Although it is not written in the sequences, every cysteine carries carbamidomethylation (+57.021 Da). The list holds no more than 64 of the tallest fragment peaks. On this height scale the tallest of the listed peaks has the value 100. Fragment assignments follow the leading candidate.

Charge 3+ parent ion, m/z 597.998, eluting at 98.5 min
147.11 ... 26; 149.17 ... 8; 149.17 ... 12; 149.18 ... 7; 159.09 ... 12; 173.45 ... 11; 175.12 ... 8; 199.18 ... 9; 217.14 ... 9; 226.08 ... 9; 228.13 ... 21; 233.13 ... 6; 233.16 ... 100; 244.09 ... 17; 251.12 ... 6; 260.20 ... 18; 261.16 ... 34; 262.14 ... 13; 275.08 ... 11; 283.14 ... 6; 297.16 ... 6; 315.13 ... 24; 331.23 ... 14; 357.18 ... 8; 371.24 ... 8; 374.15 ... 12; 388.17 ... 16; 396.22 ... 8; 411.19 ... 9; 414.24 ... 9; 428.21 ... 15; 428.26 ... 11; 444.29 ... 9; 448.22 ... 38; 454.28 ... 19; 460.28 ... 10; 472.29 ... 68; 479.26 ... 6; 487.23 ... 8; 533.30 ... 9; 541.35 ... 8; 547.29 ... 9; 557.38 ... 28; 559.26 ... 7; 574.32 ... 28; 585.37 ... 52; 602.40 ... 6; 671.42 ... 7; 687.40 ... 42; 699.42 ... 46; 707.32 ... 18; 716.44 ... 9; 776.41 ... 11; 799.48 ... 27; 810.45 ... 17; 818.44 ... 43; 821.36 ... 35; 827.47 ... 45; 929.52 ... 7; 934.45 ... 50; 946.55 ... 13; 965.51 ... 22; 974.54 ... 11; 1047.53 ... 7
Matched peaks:
147.11: y1 +K
260.20: y2 +L
331.23: y3 +A
460.28: y4 +E
574.32: y5 +N
687.40: y6 +L
818.44: y7 +M
965.51: y8 +F
547.29: y9^2+ +Q
371.24: b3 +RLT
472.29: b4 +T
585.37: b5 +L
699.42: b6 +N
827.47: b7 +Q
414.24: b7^2+
974.54: b8 +F
454.28: b4-H2O
228.13: b4-NH3^2+
810.45: b7-NH3
479.26: b8-NH3^2+
444.29: a4
557.38: a5
671.42: a6
799.48: a7
946.55: a8
226.08: internal NE-H2O
244.09: internal NE
315.13: internal NEA
357.18: internal LNE
428.21: internal LNEA
Likeliest peptide: RLTTLNQFMLNEALK, 99%
Molecular formula: C79H134N22O23S | Explained intensity: 56% | Bond coverage: 12 of 14 | Species: Fusobacterium nucleatum | Neutral mass: 1790.972 Da
Looks chimeric with: FLLNCVWDK (2+), giving b2 261.16, y2 262.14, y3 448.22, y5 707.32, y6 821.36, y7 934.45, y8 1047.53

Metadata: The sample material stems from Fusobacterium nucleatum subsp. nucleatum ATCC 23726. Recorded for this sample: strain: ATCC 23726; material: cells; genome: NZ_CP028109.1. The digestion used trypsin. Note that the data were acquired on Orbitrap Fusion with HCD fragmentation.